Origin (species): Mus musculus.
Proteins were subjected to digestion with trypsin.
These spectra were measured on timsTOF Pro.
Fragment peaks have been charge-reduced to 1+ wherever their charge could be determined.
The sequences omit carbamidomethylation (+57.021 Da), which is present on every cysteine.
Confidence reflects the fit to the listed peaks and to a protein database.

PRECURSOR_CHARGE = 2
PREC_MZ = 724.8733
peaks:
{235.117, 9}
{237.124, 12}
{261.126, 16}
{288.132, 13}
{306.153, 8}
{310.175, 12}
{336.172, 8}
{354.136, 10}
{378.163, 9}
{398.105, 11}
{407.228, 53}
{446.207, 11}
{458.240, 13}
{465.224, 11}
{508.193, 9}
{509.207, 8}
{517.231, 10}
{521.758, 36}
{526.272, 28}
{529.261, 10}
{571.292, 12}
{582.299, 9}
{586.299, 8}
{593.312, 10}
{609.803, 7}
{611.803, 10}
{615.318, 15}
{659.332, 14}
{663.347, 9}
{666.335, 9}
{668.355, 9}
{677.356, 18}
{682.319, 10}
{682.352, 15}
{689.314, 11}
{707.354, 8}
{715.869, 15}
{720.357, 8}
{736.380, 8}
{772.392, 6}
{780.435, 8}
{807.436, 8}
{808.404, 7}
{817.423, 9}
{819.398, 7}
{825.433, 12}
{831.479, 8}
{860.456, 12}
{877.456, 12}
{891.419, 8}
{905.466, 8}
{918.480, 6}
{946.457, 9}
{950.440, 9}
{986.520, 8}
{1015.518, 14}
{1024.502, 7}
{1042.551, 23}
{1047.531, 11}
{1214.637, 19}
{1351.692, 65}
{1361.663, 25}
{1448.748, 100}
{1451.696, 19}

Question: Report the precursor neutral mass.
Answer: Neutral mass: 1447.732 Da; formula: (m/z − 1.00728) × 2.

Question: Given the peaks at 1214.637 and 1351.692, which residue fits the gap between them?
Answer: Gap 137.055: histidine (H), residue mass 137.059.

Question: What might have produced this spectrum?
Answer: {"PHAGTWLAAHPYK": "99%"}

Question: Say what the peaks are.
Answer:
mz,ion
235.117,b2
306.153,b3
310.175,y2
407.228,y3
446.207,b5-H2O
458.240,internal-GTWL
521.758,b10²⁺
526.272,y4-H2O
615.318,y5
715.869,precursor-H2O²⁺
905.466,b9
1024.502,b10-H2O
1214.637,y11
1351.692,y12

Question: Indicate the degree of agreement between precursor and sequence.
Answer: m/z (calc) = 724.8753; error = -2.8 ppm.